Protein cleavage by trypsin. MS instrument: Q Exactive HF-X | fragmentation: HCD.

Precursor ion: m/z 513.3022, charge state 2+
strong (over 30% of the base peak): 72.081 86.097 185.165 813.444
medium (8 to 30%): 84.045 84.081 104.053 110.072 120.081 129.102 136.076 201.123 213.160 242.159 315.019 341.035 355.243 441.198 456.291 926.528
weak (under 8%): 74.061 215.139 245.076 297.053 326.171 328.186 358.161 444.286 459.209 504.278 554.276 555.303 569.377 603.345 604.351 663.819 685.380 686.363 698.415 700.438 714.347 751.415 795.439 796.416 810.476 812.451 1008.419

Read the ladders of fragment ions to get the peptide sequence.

The 2+ precursor at m/z 513.3022 corresponds to a neutral mass of 1024.590 Da.

The y series goes from the C-terminus, and its starting value is water plus a proton (19.018):
y(n) 242.159: +223.141 = a gap, left open
y(n) 355.243: +113.084 = L/I
y(n) 456.291: +101.048 = T
y(n) 569.377: +113.086 = L/I
y(n) 698.415: +129.038 = E
y(n) 813.444: +115.029 = D
y(n) 926.528: +113.084 = L/I
Last y ion to whole peptide (MH+): 99.07 = V

From a start of one proton (1.007), the b ions read from the N-terminal end:
b2 213.160: +212.153 = a gap that may be L/I + V (this step gives no order)
b3 328.186: +115.026 = D

So far the sequence reads VLDELTL[223.141 Da], with masses in place of the unread parts. Leu and Ile weigh the same, so both are written L.

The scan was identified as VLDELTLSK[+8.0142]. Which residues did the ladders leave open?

223.141 Da is SK[+8.0142], whose residues add up to 223.141.
Calculated mass 1024.590 Da; observed 1024.590 Da.

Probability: 99%
Peak labels:
m/z 86.10: Imm-L/I
m/z 72.08: Imm-V
m/z 185.17: a(2)+
m/z 813.44: y(7)+
m/z 213.16: b(2)+
m/z 201.12: int LS
m/z 242.16: y(2)+
m/z 926.53: y(8)+
m/z 355.24: y(3)+
m/z 84.05: Imm-E-H2O
m/z 456.29: y(4)+
m/z 698.42: y(6)+
m/z 459.21: int DELT
m/z 358.16: int LDE
m/z 245.08: int DE
m/z 215.14: int LT
m/z 74.06: Imm-T
m/z 569.38: y(5)+
m/z 328.19: b(3)+
m/z 795.44: y(7)-H2O+
m/z 796.42: y(7)-NH3+